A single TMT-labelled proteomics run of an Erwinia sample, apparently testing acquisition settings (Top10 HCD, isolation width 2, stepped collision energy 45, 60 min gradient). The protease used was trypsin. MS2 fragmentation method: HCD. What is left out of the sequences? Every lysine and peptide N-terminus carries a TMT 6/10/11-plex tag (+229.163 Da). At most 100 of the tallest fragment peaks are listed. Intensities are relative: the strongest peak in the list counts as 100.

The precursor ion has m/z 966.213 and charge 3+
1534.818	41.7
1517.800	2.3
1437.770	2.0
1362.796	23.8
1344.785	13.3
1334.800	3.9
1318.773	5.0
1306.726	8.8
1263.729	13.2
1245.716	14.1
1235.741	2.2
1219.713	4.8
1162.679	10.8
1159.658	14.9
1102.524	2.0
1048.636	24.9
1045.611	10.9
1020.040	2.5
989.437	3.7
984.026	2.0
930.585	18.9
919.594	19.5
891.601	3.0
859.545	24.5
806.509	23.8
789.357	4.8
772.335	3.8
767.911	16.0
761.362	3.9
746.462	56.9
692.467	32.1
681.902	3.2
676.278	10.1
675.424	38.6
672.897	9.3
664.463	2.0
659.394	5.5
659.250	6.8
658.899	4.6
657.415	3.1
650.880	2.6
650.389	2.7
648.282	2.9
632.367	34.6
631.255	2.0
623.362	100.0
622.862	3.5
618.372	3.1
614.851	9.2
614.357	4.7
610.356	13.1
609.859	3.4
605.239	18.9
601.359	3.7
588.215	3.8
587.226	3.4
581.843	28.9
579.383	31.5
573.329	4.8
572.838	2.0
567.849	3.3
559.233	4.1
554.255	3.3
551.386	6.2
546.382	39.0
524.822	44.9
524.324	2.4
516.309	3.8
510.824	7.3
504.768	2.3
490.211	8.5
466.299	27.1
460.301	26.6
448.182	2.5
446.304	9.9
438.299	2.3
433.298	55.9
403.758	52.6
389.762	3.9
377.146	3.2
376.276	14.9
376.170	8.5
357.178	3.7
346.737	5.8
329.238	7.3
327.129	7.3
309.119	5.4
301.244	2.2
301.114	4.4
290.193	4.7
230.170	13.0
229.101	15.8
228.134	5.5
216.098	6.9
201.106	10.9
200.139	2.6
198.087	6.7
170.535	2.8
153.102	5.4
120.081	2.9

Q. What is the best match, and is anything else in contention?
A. VHIINLENTVPMFNDALAELGK, probability 99%

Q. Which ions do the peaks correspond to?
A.
376.276	y1 +K
433.298	y2 +G
546.382	y3 +L
675.424	y4 +E
746.462	y5 +A
859.545	y6 +L
930.585	y7 +A
1045.611	y8 +D
1159.658	y9 +N
1306.726	y10 +F
1437.770	y11 +M
1534.818	y12 +P
767.911	y12 2+
329.238	b1 +V
466.299	b2 +H
579.383	b3 +I
290.193	b3 2+
692.467	b4 +I
346.737	b4 2+
806.509	b5 +N
403.758	b5 2+
919.594	b6 +L
460.301	b6 2+
1048.636	b7 +E
524.822	b7 2+
1162.679	b8 +N
581.843	b8 2+
1263.729	b9 +T
632.367	b9 2+
1362.796	b10 +V
681.902	b10 2+
984.026	b15 2+
657.415	y4-H2O
1517.800	y12-NH3
516.309	b7-NH3 2+
572.838	b8-H2O 2+
573.329	b8-NH3 2+
1245.716	b9-H2O
623.362	b9-H2O 2+
1344.785	b10-H2O
672.897	b10-H2O 2+
301.244	a1
438.299	a2
551.386	a3
891.601	a6
1334.800	a10
198.087	int(NT-H2O)
200.139	int(IN-CO)
201.106	int(PM-CO)
216.098	int(NT)
228.134	int(IN)
229.101	int(PM)
301.114	int(NDA)
357.178	int(NLE)
376.170	int(PMF)
377.146	int(FND)
448.182	int(FNDA)
490.211	int(PMFN)
605.239	int(PMFND)
676.278	int(PMFNDA)
120.081	Imm-F
230.170	tag ion

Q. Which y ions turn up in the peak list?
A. y1, y2, y3, y4, y5, y6, y7, y8, y9, y10, y11 and y12.

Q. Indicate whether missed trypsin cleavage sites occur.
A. Missed sites: 0.

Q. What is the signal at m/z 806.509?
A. The ion b5 gives the peak at m/z 806.509; it corresponds to the first 5 residues (VHIIN), charge 1+.